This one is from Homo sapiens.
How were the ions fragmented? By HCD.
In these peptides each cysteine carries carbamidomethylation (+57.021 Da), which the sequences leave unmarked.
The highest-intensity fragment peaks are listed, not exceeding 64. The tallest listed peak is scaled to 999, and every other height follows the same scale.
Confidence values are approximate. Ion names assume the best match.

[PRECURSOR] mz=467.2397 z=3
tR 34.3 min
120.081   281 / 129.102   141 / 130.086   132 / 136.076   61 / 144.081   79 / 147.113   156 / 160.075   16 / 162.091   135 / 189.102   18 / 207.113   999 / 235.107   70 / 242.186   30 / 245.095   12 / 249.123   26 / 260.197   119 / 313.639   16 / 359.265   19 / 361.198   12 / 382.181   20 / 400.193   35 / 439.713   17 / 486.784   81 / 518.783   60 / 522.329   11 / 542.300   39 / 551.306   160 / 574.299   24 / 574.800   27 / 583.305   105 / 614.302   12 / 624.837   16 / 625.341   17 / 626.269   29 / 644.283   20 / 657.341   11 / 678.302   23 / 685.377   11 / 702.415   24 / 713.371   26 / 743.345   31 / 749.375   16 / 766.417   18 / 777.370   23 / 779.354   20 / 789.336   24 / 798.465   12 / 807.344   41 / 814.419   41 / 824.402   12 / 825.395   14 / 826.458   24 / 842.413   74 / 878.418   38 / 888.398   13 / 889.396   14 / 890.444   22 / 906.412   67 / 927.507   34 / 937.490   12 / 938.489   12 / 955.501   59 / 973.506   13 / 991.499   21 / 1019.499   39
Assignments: 120.081 is imm(F) | 129.102 is y1-H2O+ | 130.086 is y1-NH3+ | 136.076 is imm(Y) | 147.113 is y1+ | 207.113 is a2+ | 235.107 is b2+ | 242.186 is y2-H2O+ | 245.095 is internal PM[+15.9949] | 260.197 is y2+ | 359.265 is y3+ | 382.181 is internal ENR-H2O | 400.193 is internal ENR | 486.784 is y8-CH4SO++ | 518.783 is y8++ | 522.329 is y4+ | 551.306 is y9-CH4SO++ | 574.299 is y9-H2O++ | 574.800 is y9-H2O++ M+1 | 583.305 is y9++ | 702.415 is y6-CH4SO+ | 766.417 is y6+
Ranking:
1. SFENRPM[+15.9949]YVLK (99%)
PTMs: oxidation on M7 | Monoisotopic mass: 1398.6966 Da | Explained intensity: 68% | Bonds covered: 7 of 10 | Protein match: Carboxypeptidase A4 (CPA4, Q9UI42) | Position in protein: 152-162 | Protein's organism: Homo sapiens | Observed mass: 1398.697 Da | Stretches of unproven order: S1-F2, N4-R5, P6-M7